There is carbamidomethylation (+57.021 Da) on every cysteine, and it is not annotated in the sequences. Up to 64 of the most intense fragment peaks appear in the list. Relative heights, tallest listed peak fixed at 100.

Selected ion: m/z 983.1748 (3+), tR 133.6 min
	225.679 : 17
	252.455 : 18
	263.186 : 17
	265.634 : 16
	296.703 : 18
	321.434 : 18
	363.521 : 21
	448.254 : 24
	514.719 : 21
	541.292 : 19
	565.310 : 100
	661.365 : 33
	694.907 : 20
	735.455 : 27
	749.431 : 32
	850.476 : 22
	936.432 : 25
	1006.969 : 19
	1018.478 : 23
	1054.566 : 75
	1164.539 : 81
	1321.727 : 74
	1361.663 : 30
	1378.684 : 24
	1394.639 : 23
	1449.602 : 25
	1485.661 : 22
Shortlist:
1. FTPPPGVTEEELDLTPAVGFTAIPSPHK 0.60
Peak identities: 565.310 y5; 749.431 y7; 850.476 y8; 1054.566 y10; 1321.727 y13; 661.365 y13 2+; 1394.639 b13-H2O; 448.254 int(PPPGV)

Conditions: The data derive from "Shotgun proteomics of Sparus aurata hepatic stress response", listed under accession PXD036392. The sample analysed here came from Sparus aurata. Liver proteins extracted in urea/thiourea/CHAPS, cleaned up, SP3 digestion with Trypsin/LysC; 500 ng peptides on nanoLC (50 cm C18 EASY-Spray) coupled to Q Exactive, positive-mode DDA top-10 HCD, label-free. The sample: material: liver; trial: net handling; time: 45 days. The digestion used trypsin. MS instrument: Q Exactive.